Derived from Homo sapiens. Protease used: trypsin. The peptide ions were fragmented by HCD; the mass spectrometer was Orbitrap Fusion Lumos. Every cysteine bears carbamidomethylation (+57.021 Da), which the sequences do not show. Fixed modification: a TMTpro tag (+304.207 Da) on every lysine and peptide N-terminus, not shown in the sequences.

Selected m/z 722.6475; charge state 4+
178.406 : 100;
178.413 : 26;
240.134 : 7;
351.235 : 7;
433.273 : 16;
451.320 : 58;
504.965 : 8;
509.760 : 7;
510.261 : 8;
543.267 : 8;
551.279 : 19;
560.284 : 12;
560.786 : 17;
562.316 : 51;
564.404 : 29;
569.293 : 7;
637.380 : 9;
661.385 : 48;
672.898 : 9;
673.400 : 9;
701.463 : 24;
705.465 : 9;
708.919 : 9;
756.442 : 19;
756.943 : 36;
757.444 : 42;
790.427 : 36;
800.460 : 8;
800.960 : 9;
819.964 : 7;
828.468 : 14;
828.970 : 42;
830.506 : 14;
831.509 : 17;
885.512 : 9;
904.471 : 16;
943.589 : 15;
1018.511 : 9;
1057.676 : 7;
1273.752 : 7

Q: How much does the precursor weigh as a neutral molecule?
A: 2886.561 Da, obtained as 4 × (m/z − 1.00728).

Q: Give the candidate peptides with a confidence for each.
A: QEVENNTLGSPAASELLEHLK (confident, 99%)

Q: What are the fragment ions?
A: 240.134 (int. PAA), 351.235 (y3²⁺), 433.273 (b1), 451.320 (y1), 562.316 (b2), 564.404 (y2), 569.293 (int. PAASEL), 661.385 (b3), 701.463 (y3), 756.442 (y11²⁺), 790.427 (b4), 828.468 (y13²⁺), 830.506 (y4), 904.471 (b5), 943.589 (y5), 1018.511 (b6)

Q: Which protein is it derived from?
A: Lariat debranching enzyme (DBR1, Q9UK59), residues 198 to 218.

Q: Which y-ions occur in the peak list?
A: y1, y2, y3, y4, y5, y11 and y13.

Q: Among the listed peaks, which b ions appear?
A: b1, b2, b3, b4, b5 and b6.